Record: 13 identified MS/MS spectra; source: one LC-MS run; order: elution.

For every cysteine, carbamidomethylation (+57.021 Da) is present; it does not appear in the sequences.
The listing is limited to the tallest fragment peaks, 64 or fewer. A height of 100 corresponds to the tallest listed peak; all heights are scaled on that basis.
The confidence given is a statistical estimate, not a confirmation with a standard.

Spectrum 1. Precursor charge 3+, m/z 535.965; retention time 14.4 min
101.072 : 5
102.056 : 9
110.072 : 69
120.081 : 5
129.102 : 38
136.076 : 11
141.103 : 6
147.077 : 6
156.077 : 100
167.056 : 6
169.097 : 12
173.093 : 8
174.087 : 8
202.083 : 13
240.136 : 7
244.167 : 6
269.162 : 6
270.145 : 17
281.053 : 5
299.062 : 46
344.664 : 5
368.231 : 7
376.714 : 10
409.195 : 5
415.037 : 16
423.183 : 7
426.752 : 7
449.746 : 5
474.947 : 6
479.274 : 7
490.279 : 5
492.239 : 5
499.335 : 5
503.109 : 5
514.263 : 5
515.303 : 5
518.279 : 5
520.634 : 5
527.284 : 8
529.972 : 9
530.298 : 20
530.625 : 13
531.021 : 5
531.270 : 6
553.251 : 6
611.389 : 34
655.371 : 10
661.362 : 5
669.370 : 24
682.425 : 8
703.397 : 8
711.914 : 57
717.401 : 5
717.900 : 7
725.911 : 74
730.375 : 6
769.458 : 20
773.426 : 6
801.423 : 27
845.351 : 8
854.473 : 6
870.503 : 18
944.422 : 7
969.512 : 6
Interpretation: RTLKPEEQRQALH
ID confidence: probable
Other possibilities: none in contention
Elemental formula: C68H116N24O21
From protein: Plectin (PLEC, Q15149)
Location: 1052-1064
Fragment annotation: 156.077 y1, 725.911 b12^2, 110.072 H immonium, 669.370 b11^2, 376.714 y6^2, 102.056 E immonium, 717.900 b12-NH3^2 iso1, 854.473 b7, 269.162 y2, 717.401 b12-NH3^2, 101.072 Q immonium, 499.335 b4

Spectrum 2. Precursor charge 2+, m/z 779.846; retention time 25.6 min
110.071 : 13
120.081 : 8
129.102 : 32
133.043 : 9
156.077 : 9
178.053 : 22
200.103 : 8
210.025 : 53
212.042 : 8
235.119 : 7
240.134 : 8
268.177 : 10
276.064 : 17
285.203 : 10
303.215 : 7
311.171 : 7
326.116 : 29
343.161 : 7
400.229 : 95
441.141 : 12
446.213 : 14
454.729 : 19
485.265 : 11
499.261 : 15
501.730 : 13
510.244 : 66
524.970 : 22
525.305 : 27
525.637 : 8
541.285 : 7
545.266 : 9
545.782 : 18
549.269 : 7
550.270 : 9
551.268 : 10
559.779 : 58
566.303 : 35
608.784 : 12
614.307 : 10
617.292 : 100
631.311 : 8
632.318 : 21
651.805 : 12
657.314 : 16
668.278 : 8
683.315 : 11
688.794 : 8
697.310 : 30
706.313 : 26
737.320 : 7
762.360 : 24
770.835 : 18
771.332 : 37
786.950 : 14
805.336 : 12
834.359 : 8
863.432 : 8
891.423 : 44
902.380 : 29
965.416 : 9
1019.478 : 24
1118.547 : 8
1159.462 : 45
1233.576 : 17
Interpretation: KRDPCPHQVDCF
ID confidence: confident
Other possibilities: none in contention
Elemental formula: C65H99N21O20S2
From protein: Gap junction alpha-1 protein (GJA1, P17302)
Location: 188-199
Fragment annotation: 617.292 b10^2, 400.229 b3, 510.244 b8^2, 559.779 b9^2, 1159.462 y9, 891.423 b7, 771.332 precursor-NH3^2, 697.310 b11^2, 326.116 y2, 902.380 y7, 1019.478 b8, 770.835 precursor-H2O^2, 1233.576 b10, 276.064 internal DC, 657.314 b5, 446.213 b7^2, 110.071 H immonium, 501.730 b8-NH3^2, 608.784 b10-NH3^2, 441.141 y3, 805.336 y6, 551.268 b9-NH3^2, 268.177 b2-NH3, 285.203 b2, 133.043 C(cam) immonium, 1118.547 b9, 688.794 b11-NH3^2, 668.278 y5, 863.432 a7, 120.081 F immonium, 235.119 internal PH, 343.161 internal QVD

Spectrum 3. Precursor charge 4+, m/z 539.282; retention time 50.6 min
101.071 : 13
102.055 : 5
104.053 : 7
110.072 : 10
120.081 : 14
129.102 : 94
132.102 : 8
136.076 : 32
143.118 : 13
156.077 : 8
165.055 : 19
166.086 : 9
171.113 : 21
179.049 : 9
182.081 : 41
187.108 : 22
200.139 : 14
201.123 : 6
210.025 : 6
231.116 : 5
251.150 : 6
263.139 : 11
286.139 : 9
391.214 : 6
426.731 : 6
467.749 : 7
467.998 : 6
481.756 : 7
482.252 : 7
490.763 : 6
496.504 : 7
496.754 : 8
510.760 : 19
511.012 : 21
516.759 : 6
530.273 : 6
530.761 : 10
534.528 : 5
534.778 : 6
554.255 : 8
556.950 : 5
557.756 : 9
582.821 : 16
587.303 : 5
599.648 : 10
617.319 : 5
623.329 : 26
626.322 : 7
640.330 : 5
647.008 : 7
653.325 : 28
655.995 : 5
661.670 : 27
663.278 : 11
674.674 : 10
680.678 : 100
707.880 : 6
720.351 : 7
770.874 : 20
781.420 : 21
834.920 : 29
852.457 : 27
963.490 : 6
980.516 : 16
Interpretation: LGDAKKTCDALQAKVRESY as its M+1 isotope
ID confidence: confident
Other possibilities: none in contention
Elemental formula: C91H153N27O31S
From protein: NAD(P) transhydrogenase, mitochondrial (NNT, Q13423)
Location: 1066-1084
Fragment annotation: 680.678 y18^3, 182.081 y1, 136.076 Y immonium, 834.920 y14^2, 653.325 y5, 661.670 y17^3, 852.457 y7, 623.329 y16^3, 171.113 b2, 781.420 y6, 511.012 y18^4 iso1, 770.874 y13^2, 510.760 y18^4, 582.821 y10^2, 980.516 y8, 200.139 internal AK, 101.071 Q immonium, 143.118 a2, 599.648 y15^3, 530.761 b10^2, 286.139 b3, 554.255 y4, 496.754 y17^4 iso1, 720.351 y12^2, 467.749 y16^4, 496.504 y17^4, 482.252 y8-NH3^2, 481.756 y8-H2O^2, 963.490 y8-NH3, 426.731 y7^2, 534.778 precursor-NH3^4, 467.998 y16^4 iso1, 490.763 y8^2, 391.214 y6^2, 640.330 y11^2, 102.055 E immonium, 556.950 y14^3, 587.303 b11^2, 534.528 precursor-H2O^4

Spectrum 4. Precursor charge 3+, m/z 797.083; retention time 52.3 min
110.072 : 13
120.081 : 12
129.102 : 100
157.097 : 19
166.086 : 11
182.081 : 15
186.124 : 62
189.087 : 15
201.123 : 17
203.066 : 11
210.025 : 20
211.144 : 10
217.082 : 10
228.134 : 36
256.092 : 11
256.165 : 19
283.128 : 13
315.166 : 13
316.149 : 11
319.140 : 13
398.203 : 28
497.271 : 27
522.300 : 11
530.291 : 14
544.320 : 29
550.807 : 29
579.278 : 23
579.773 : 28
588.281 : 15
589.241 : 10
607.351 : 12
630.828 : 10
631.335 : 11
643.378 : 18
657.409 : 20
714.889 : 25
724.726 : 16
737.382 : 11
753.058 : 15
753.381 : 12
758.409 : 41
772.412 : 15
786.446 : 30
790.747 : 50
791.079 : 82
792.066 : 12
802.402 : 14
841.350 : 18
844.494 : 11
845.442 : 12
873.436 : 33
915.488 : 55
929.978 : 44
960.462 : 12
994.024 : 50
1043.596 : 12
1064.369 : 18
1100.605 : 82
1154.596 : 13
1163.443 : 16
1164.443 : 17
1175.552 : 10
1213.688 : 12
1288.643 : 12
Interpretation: DTGKKLSDDNTIGKEEIQQRL as its M+1 isotope
ID confidence: confident
Other possibilities: none in contention
Elemental formula: C99H170N30O38
From protein: Spectrin alpha chain, non-erythrocytic 1 (SPTAN1, Q13813)
Location: 1825-1845
Fragment annotation: 791.079 precursor-NH3^3, 1100.605 y9, 186.124 internal GK, 915.488 y7, 790.747 precursor-H2O^3, 994.024 y17^2, 929.978 y16^2, 758.409 y20^3, 873.436 y15^2, 786.446 y6, 544.320 y4, 550.807 y9^2, 579.773 b11-NH3^2, 714.889 y12^2, 579.278 b11-H2O^2, 657.409 y5, 643.378 b6, 201.123 internal LS, 724.726 y19^3, 189.087 a2, 588.281 b11^2, 772.412 y13^2, 530.291 b5, 315.166 internal GKE, 960.462 b9, 607.351 y10^2, 845.442 b8, 1213.688 y10, 1288.643 b12, 316.149 internal LSD, 522.300 y8^2, 203.066 internal SD, 737.382 b14^2, 256.092 b3-H2O, 1175.552 b11, 217.082 b2

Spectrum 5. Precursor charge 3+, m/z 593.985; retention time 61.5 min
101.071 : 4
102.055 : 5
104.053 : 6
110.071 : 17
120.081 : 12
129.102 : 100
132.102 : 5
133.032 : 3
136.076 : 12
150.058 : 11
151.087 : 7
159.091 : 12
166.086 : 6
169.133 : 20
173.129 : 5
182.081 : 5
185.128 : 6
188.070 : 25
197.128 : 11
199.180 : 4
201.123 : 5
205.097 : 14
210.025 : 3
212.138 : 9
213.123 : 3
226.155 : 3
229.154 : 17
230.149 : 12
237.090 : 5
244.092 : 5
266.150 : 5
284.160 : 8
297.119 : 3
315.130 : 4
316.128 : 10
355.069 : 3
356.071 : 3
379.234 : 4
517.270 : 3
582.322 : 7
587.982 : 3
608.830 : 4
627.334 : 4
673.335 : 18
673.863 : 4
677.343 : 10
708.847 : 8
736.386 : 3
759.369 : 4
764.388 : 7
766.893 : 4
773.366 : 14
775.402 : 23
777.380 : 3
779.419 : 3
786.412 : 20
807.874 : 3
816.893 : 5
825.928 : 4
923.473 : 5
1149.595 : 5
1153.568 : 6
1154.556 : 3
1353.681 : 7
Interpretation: KTPVSITEHPKINEW as its M+1 isotope
ID confidence: confident
Other possibilities: none in contention
Elemental formula: C81H127N21O24
From protein: Cytoplasmic dynein 1 heavy chain 1 (DYNC1H1, Q14204)
Location: 1687-1701
Fragment annotation: 775.402 y13^2, 786.412 y6, 110.071 H immonium, 205.097 y1, 230.149 b2, 159.091 W immonium, 677.343 y11^2, 316.128 y2-H2O, 212.138 b2-H2O, 284.160 internal PVS, 1353.681 y11, 582.322 internal PKINE, 1153.568 y9, 102.055 E immonium, 923.473 y7, 266.150 internal PVS-H2O, 825.928 y14^2, 766.893 y13-NH3^2, 627.334 internal PVSITE, 517.270 y13^3, 779.419 b14-NH3^2, 213.123 b2-NH3, 587.982 precursor-NH3^3

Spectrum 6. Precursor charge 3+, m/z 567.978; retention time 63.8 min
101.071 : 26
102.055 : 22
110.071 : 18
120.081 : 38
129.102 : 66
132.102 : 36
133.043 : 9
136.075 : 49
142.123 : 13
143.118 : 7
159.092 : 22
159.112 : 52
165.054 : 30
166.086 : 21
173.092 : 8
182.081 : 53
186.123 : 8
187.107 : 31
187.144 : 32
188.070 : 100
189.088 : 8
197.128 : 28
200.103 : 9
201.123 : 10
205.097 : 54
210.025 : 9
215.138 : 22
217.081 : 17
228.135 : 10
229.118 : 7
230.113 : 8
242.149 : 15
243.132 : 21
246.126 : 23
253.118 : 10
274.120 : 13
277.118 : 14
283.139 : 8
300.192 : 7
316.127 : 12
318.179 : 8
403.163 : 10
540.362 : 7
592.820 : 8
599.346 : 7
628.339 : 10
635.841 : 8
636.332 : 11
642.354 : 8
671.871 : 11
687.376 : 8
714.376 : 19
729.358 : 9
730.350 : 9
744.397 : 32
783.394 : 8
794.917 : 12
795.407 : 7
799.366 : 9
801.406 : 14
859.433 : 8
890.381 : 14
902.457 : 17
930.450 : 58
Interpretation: ITATQKTVDGPSGKLW
ID confidence: probable
Other possibilities: none in contention
Elemental formula: C76H124N20O24
From protein: Glyceraldehyde-3-phosphate dehydrogenase (GAPDH, P04406)
Location: 181-196
Fragment annotation: 205.097 y1, 744.397 y7, 187.144 a2, 197.128 b2-H2O, 101.071 Q immonium, 159.092 W immonium, 215.138 b2, 794.917 y15^2, 859.433 y8, 318.179 y2, 687.376 y6

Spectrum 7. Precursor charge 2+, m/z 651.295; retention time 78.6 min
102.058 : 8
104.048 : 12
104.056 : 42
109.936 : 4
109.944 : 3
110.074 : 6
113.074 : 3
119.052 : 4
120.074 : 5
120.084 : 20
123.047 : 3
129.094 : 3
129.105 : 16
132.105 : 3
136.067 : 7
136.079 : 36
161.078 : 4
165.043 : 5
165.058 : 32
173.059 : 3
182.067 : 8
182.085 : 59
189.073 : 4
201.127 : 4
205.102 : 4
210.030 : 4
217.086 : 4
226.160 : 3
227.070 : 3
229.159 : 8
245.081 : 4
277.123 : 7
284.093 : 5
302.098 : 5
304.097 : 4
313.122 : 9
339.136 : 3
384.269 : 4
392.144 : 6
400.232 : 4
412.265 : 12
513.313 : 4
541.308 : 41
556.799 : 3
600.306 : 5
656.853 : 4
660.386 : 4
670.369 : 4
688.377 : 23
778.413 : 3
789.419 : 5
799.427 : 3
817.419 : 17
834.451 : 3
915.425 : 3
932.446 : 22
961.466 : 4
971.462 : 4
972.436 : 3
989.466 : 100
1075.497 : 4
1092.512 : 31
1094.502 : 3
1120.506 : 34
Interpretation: RAALEFEDGMY
ID confidence: confident
Other possibilities: none in contention
Elemental formula: C57H84N14O19S
Fragment annotation: 989.466 b9, 541.308 b5, 1120.506 b10, 1092.512 a10, 688.377 b6, 932.446 b8, 817.419 b7, 412.265 b4, 313.122 y2, 392.144 internal FED, 302.098 internal EDG, 789.419 a7, 971.462 b9-H2O, 670.369 b6-H2O, 961.466 a9, 660.386 a6, 384.269 a4, 513.313 a5, 304.097 internal DGM, 972.436 b9-NH3, 915.425 b8-NH3

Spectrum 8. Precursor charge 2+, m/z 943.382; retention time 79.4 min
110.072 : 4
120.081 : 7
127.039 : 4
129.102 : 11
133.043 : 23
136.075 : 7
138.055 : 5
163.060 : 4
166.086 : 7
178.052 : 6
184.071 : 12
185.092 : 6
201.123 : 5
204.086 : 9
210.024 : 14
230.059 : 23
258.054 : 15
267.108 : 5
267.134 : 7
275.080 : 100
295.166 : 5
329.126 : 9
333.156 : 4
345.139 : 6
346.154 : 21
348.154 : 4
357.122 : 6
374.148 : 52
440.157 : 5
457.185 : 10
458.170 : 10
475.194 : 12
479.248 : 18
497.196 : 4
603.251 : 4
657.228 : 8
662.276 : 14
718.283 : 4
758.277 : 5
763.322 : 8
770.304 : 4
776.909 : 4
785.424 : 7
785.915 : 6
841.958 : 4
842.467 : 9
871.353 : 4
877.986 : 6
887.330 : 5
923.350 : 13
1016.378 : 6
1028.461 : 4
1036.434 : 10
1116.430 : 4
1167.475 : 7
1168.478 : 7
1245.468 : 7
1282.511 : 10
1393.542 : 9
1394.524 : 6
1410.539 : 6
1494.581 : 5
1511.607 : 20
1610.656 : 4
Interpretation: CNVTQDMLCTHEETF as its M+1 isotope
ID confidence: confident
Other possibilities: none in contention
Elemental formula: C76H117N21O29S3
From protein: Succinate-semialdehyde dehydrogenase, mitochondrial (ALDH5A1, P51649)
Location: 426-440
Fragment annotation: 275.080 b2, 374.148 b3, 133.043 a1, 346.154 a3, 1511.607 y12, 258.054 b2-NH3, 662.276 y5, 923.350 y7, 475.194 b4, 1282.511 y10, 457.185 b4-H2O, 458.170 b4-NH3, 1036.434 y8, 1393.542 y11-NH3, 763.322 y6, 120.081 F immonium, 1168.478 y9 iso1, 166.086 y1, 267.134 y2, 1167.475 y9, 357.122 b3-NH3, 345.139 internal TQD, 201.123 internal VT, 267.108 internal HE, 1494.581 y12-NH3, 110.072 H immonium, 497.196 internal THEE, 718.283 b6, 1610.656 y13, 603.251 b5

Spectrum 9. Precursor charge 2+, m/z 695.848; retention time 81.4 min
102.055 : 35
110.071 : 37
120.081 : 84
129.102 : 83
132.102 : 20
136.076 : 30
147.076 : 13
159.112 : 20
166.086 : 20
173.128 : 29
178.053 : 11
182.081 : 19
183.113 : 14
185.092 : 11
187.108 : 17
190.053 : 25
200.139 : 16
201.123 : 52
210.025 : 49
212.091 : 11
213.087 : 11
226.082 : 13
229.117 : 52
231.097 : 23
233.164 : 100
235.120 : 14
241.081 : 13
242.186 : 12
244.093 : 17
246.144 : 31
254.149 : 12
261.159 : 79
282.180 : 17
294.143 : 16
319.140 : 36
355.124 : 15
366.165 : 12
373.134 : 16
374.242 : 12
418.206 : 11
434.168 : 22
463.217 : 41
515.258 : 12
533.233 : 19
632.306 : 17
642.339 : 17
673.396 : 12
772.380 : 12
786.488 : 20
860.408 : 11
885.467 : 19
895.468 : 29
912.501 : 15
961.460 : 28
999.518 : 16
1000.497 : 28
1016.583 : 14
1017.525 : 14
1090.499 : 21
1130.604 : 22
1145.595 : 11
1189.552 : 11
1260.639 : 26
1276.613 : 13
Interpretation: ISVETDIVVDHY as its M+1 isotope
ID confidence: confident
Other possibilities: none in contention
Elemental formula: C62H96N14O22
From protein: Heat shock protein 75 kDa, mitochondrial (TRAP1, Q12931)
Location: 548-559
Fragment annotation: 201.123 b2, 110.071 H immonium, 319.140 y2, 102.055 E immonium, 136.076 Y immonium, 173.128 a2, 961.460 y8, 434.168 y3, 1090.499 y9, 533.233 y4, 182.081 y1, 282.180 b3-H2O, 632.306 y5, 183.113 b2-H2O, 1276.613 y11, 860.408 y7, 1189.552 y10

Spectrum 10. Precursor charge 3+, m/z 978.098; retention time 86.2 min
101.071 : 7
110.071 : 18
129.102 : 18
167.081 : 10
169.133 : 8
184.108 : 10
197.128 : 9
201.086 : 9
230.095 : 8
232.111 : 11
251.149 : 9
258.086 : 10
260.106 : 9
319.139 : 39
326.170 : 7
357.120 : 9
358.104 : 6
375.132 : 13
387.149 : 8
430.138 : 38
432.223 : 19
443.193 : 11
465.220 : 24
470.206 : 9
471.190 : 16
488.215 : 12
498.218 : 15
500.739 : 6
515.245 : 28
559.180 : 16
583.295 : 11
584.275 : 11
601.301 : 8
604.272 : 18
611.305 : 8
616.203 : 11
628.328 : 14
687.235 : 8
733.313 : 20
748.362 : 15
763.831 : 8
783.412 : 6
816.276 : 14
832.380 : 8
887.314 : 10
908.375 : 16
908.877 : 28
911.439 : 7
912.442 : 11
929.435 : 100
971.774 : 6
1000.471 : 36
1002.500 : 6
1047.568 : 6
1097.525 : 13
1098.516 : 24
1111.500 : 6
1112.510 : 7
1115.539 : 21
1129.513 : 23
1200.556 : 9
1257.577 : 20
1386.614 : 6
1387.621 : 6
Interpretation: QMDILKAEGEPCGDEGAEAPVEGDIHY as its M+2 isotope
ID confidence: confident
Other possibilities: none in contention
Elemental formula: C123H188N32O47S2
From protein: Vesicular inhibitory amino acid transporter (SLC32A1, Q9H598)
Location: 59-85
Fragment annotation: 929.435 y8, 319.139 y2, 430.138 internal PCGD, 1000.471 y9, 908.877 y17^2 iso1, 1098.516 b10-NH3, 465.220 y8^2, 1129.513 y10, 1115.539 b10, 1257.577 y12, 733.313 y6, 432.223 y3, 110.071 H immonium, 604.272 y5, 559.180 internal PCGDE, 908.375 y17^2, 471.190 b4-NH3, 498.218 internal PVEGD, 375.132 b3, 1097.525 b10-H2O, 488.215 b4, 583.295 b5-H2O, 616.203 internal PCGDEG, 232.111 a2, 584.275 b5-NH3, 912.442 b8-NH3, 470.206 b4-H2O, 1200.556 y11, 197.128 internal PV, 251.149 internal IH, 357.120 b3-H2O, 260.106 b2, 201.086 internal AE, 611.305 internal PVEGDI, 169.133 internal PV-CO, 832.380 y7, 601.301 b5, 387.149 internal AEGE, 763.831 b14-H2O^2, 1112.510 y10-H2O iso1, 326.170 internal PVE, 101.071 a1, 1111.500 y10-H2O, 500.739 y9^2, 1387.621 y13 iso1, 1386.614 y13, 783.412 b7-NH3, 358.104 b3-NH3

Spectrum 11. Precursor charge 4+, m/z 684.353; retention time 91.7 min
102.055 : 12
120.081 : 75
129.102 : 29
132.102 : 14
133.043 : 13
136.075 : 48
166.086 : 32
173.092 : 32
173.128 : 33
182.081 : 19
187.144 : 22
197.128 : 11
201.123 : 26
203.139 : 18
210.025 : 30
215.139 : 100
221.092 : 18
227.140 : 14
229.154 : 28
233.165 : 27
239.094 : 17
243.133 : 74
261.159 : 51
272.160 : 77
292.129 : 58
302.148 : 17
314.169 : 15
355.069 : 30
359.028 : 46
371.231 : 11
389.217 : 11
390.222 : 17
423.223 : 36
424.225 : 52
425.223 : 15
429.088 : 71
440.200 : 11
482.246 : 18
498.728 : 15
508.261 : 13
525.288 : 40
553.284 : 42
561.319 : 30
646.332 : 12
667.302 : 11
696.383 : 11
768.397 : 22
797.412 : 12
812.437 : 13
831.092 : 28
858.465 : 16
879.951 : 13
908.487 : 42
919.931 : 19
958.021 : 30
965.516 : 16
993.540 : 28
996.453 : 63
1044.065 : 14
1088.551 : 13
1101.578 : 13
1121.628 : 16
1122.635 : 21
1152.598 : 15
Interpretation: LETSTDTAVTNEWEKRLSTSPVRL as its M+1 isotope
ID confidence: probable
Other possibilities: none in contention
Elemental formula: C117H193N33O42
From protein: Band 4.1-like protein 3 (EPB41L3, Q9Y2J2)
Location: 743-766
Fragment annotation: 215.139 a2, 272.160 internal TAV, 243.133 b2, 908.487 y15^2, 958.021 y16^2, 831.092 y22^3, 993.540 y17^2, 768.397 y20^3, 1044.065 y18^2, 132.102 y1, 1101.578 y19^2, 797.412 y21^3, 102.055 E immonium, 696.383 y18^3

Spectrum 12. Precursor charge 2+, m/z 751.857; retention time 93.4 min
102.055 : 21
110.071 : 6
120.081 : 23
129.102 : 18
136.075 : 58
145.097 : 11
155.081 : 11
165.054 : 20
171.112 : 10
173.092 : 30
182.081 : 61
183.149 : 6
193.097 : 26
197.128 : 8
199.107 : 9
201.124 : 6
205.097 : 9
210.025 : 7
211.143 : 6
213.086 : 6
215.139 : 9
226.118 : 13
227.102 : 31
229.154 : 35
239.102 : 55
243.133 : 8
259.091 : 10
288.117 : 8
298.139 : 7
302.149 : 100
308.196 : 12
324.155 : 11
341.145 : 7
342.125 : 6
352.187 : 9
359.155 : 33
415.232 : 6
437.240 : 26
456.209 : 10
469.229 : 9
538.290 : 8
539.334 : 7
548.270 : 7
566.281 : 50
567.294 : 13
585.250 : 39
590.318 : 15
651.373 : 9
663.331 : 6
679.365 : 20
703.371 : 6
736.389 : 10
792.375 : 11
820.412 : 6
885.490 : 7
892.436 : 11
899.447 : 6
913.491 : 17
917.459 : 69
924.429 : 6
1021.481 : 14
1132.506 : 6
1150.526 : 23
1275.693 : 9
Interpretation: ATADPEPPLEELGY as its M+1 isotope
ID confidence: confident
Other possibilities: none in contention
Elemental formula: C67H100N14O25
From protein: Pyruvate dehydrogenase E1 component subunit alpha, somatic form, mitochondrial (PDHA1, P08559)
Location: 353-366
Fragment annotation: 917.459 y8, 182.081 y1, 136.075 Y immonium, 239.102 y2, 566.281 internal PPLEE, 585.250 b6, 359.155 b4, 227.102 internal PE, 173.092 b2, 437.240 internal EPPL, 1150.526 b11, 102.055 E immonium, 679.365 internal PPLEEL, 1021.481 b10, 226.118 b3-H2O, 308.196 internal PPL, 145.097 a2, 155.081 b2-H2O, 892.436 b9, 324.155 internal PEP, 171.112 internal LG, 259.091 internal EE, 456.209 b5, 469.229 internal PLEE, 352.187 y3, 215.139 internal LE-CO, 199.107 internal PE-CO, 243.133 internal LE, 288.117 internal TAD, 341.145 b4-H2O, 211.143 internal PL, 899.447 y8-H2O, 183.149 internal PL-CO, 1132.506 b11-H2O, 213.086 internal DP, 820.412 y7, 663.331 internal PEPPLE

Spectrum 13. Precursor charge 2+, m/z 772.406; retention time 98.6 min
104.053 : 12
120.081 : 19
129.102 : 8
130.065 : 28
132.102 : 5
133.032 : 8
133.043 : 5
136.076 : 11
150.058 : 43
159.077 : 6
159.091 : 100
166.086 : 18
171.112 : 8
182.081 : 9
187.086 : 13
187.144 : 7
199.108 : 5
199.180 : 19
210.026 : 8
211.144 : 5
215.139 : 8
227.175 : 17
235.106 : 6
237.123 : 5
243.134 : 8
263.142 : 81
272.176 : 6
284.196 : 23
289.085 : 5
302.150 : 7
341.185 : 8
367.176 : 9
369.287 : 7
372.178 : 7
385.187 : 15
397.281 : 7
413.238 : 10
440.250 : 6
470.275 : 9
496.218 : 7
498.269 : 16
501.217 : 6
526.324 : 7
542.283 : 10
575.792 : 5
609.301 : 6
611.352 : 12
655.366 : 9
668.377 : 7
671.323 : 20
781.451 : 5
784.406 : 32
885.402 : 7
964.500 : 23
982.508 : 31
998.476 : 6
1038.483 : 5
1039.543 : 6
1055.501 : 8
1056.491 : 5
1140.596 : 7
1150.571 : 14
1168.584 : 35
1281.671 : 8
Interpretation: IGIIEEEPTWIIM
ID confidence: confident
Other possibilities: none in contention
Elemental formula: C72H114N14O21S
From protein: Protein-tyrosine kinase 2-beta (PTK2B, Q14289)
Location: 490-502
Fragment annotation: 159.091 W immonium, 263.142 y2, 150.058 y1, 1168.584 b10, 784.406 b7, 982.508 b9, 964.500 b9-H2O, 284.196 b3, 199.180 internal II-CO, 227.175 internal II, 498.269 internal PTWI, 385.187 internal PTW, 1150.571 b10-H2O, 104.053 M immonium, 611.352 internal PTWII, 413.238 internal GIIE, 367.176 internal PTW-H2O, 655.366 b6, 1281.671 b11, 243.134 internal IE, 215.139 internal IE-CO, 171.112 b2, 372.178 internal IEE, 397.281 b4, 369.287 a4, 526.324 b5, 1140.596 a10, 501.217 internal IEEE, 199.108 internal PT

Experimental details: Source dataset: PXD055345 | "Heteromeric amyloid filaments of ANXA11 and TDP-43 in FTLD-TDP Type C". The sample comes from Homo sapiens. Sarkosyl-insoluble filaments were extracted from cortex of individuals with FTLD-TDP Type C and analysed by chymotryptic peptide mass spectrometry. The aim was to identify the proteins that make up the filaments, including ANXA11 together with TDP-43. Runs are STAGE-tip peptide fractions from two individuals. Sarkosyl-insoluble filaments, HFIP disassembly, urea, reduction/alkylation, chymotrypsin digestion, STAGE-tip fractionation (5-60% MeCN), nanoLC C18, Q Exactive Plus, DDA top15. Protease: chymotrypsin. Measured on Q Exactive Plus (HCD).